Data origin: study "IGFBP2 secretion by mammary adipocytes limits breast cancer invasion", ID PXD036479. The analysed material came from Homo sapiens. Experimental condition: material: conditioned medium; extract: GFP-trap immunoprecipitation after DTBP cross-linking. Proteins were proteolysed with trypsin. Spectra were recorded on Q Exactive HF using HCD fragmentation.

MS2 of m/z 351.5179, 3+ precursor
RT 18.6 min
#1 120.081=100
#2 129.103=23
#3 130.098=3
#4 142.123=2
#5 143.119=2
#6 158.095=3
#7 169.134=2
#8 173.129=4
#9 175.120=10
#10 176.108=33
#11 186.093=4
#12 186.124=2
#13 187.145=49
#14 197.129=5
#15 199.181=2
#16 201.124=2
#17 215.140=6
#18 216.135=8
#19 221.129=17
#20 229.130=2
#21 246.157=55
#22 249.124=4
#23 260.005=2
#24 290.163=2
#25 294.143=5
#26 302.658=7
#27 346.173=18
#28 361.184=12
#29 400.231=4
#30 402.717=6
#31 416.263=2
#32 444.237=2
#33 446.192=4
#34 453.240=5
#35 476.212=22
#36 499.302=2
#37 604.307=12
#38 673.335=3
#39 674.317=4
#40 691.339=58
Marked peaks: y8^2 (453.240), b5 (604.307), b6 +S (691.339), y1-18 (129.103), y8-18^2 (444.237), b6-18 (673.335), b6-17 (674.317), F immonium (120.081)
Potential peptides: {"FNQTLSTNK": "70%", "something else": "30%"}
Observed mass: 1051.532 Da